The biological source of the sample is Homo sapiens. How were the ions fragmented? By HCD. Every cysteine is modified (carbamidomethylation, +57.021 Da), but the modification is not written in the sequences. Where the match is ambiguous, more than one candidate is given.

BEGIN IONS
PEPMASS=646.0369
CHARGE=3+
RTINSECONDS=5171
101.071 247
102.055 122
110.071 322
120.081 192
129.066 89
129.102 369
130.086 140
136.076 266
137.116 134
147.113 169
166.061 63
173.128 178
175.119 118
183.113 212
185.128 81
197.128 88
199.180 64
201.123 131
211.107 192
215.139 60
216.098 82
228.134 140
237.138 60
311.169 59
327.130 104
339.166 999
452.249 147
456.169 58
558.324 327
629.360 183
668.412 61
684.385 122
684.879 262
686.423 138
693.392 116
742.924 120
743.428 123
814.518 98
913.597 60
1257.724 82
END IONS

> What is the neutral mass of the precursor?
It comes to 1935.089 Da, via (m/z − 1.00728) × 3.

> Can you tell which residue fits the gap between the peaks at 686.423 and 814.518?
Peak-to-peak difference 128.095; matches lysine (K), residue mass 128.095.

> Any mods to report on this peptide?
Affirmative: cyclisation to pyroglutamate on the N-terminus.

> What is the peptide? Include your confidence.
(pyro)-QVQLVQSGAEVKKPGASVK, 0.99

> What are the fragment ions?
101.071 [Imm-Q]; 102.055 [Imm-E]; 129.066 [int. GA]; 129.102 [y1-H2O]; 130.086 [y1-NH3]; 147.113 [y1]; 183.113 [a2]; 211.107 [b2]; 216.098 [int. QS]; 228.134 [int. VQ]; 311.169 [a3]; 339.166 [b3]; 452.249 [b4]; 558.324 [y6]; 629.360 [y13 2+]; 668.412 [y7-H2O]; 684.385 [y14-H2O 2+]; 684.879 [y14-NH3 2+]; 686.423 [y7]; 693.392 [y14 2+]; 742.924 [y15 2+]; 743.428 [y15 2+ isotope]; 814.518 [y8]; 1257.724 [y13]

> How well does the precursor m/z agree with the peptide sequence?
theoretical_mz=646.0336; error=+5.1 ppm.

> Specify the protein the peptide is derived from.
Immunoglobulin heavy variable 1-2 (IGHV1-2, P23083), residues 20 to 38 (shared; other genes: 5).

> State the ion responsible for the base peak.
At m/z 339.166: b3, corresponding to the first 3 residues (QVQ), charge 1+.

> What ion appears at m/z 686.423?
The peak at m/z 686.423 is y7: the last 7 residues (KPGASVK), charge 1+.